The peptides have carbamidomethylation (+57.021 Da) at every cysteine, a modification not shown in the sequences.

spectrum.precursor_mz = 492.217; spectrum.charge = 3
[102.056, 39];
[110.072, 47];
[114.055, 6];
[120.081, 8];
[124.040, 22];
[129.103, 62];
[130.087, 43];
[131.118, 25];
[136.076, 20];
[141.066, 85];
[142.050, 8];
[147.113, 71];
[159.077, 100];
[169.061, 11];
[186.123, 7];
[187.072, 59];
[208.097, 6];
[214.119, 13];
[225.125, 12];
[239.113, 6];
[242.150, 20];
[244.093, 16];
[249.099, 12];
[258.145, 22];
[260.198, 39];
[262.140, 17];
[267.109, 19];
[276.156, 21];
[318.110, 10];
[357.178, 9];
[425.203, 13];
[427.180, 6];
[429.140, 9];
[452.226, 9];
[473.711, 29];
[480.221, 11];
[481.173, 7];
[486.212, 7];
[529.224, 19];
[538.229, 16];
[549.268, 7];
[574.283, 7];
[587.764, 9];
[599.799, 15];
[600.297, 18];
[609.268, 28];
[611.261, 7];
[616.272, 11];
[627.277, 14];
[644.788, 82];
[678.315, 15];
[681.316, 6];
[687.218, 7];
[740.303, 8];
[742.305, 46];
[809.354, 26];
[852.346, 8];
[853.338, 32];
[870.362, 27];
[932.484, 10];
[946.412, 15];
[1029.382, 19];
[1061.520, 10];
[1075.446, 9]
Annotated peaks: 159.077: a2 | 644.788: y11^2+ | 147.113: y1 | 129.103: y1-H2O | 187.072: b2 | 110.072: H immonium | 130.087: y1-NH3 | 102.056: E immonium | 260.198: y2 | 473.711: y7^2+ | 809.354: y6 | 529.224: b6 | 267.109: EH internal | 538.229: y8^2+ | 244.093: b3 | 946.412: y7 | 678.315: y5 | 214.119: GGV internal | 249.099: EH-H2O internal | 616.272: y10^2+ | 169.061: b2-H2O | 587.764: y9^2+ | 1075.446: y8 | 549.268: y4 | 486.212: parent-H2O^3+ | 239.113: EH-CO internal
Possible peptides:
1. GEGGVEHMECEIK, confident, 99%
Mods: only the fixed ones | Chemical formula: C59H95N17O23S2 | Backbone bonds with an ion: 10 of 12 | Protein: Histone-lysine N-methyltransferase 2D (KMT2D, O14686) | Position in protein: 1653-1665 | Taxon: Homo sapiens | Neutral mass: 1473.629 Da

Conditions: The specimen is from Homo sapiens. Conditions of this sample: material: colorectal tissue, microdissected cells (FFPE); clinical group: cancer. Proteins were subjected to digestion with trypsin. Which fragmentation method? HCD.